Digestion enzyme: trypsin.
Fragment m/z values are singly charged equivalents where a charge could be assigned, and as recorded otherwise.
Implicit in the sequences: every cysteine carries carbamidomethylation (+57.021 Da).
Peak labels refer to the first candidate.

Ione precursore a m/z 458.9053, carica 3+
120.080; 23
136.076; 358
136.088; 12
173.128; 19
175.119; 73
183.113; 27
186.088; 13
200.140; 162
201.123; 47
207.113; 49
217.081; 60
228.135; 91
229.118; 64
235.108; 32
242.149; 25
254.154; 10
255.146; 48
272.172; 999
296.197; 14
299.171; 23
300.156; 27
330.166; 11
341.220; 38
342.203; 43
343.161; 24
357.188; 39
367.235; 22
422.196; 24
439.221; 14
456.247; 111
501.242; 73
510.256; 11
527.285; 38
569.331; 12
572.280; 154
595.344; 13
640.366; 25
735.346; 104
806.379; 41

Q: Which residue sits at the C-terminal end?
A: Arginine, R.

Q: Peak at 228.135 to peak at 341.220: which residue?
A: The interval measures 113.085 and matches leucine or isoleucine (L/I), residue mass 113.084.

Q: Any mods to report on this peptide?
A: No.

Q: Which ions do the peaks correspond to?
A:
y1: 175.119
y2: 272.172
y4: 501.242
y5: 572.280
y6: 735.346
y7: 806.379
b2: 228.135
b3: 341.220
b4: 456.247
b5: 569.331
b6: 640.366
y2-NH3: 255.146
b4-NH3: 439.221
a2: 200.140
internal AN: 186.088
internal ID-CO: 201.123
internal AY-CO: 207.113
internal ID: 229.118
internal AY: 235.108
internal DLA: 300.156
internal LID: 342.203
immonium Y: 136.076

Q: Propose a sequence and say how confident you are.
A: NLIDLAYANDPR
Match probability: 99%
Competing matches: none close

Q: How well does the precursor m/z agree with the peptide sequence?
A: Calculated m/z: 458.9053; error: +0.1 ppm.

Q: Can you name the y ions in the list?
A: y1, y2, y4, y5, y6 and y7.

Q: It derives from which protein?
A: DnaJ homolog subfamily C member 2 (LOC113502036, A0A7E5WEU6, Trichoplusia ni), residues 259 to 270.